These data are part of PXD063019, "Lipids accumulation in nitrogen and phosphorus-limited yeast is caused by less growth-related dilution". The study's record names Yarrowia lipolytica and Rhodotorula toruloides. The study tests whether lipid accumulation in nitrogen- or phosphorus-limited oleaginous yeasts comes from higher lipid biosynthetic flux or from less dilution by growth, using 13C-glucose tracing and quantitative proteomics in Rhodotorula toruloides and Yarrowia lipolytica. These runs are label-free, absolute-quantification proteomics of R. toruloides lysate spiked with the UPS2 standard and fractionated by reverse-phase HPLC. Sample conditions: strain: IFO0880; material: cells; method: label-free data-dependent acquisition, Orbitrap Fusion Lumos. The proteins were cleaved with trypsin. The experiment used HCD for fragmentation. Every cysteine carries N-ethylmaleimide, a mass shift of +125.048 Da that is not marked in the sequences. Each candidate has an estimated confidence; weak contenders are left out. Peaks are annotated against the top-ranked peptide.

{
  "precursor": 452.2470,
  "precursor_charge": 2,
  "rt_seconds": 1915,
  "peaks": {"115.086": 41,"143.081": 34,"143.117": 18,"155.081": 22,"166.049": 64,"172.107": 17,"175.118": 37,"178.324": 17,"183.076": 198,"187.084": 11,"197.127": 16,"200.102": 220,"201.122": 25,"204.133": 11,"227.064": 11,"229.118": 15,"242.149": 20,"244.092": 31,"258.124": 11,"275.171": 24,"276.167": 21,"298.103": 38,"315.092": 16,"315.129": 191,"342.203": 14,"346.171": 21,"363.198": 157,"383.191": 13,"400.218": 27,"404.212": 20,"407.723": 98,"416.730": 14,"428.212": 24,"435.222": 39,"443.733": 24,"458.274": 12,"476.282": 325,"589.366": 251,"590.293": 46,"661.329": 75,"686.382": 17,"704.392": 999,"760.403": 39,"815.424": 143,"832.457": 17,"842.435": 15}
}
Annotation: 175.118 -> y(1) +R | 276.167 -> y(2) +T | 363.198 -> y(3) +S | 476.282 -> y(4) +L | 589.366 -> y(5) +I | 704.392 -> y(6) +D | 832.457 -> y(7) +Q | 416.730 -> y(7)^2 | 200.102 -> b(2) +AQ | 315.129 -> b(3) +D | 428.212 -> b(4) +I | 346.171 -> y(3)-17 | 458.274 -> y(4)-18 | 686.382 -> y(6)-18 | 815.424 -> y(7)-17 | 407.723 -> y(7)-18^2 | 183.076 -> b(2)-17 | 298.103 -> b(3)-17 | 172.107 -> a(2) | 400.218 -> a(4) | 443.733 -> p-17^2 | 201.122 -> int. LS | 229.118 -> int. DI | 244.092 -> int. QD | 342.203 -> int. DIL
Interpretation: AQDILSTR - very strong, 99%
Molecular formula: C37H66N12O14
Precursor mass error: -3.0 ppm
Share of listed intensity explained: 84%
Residues the ladder does not order: none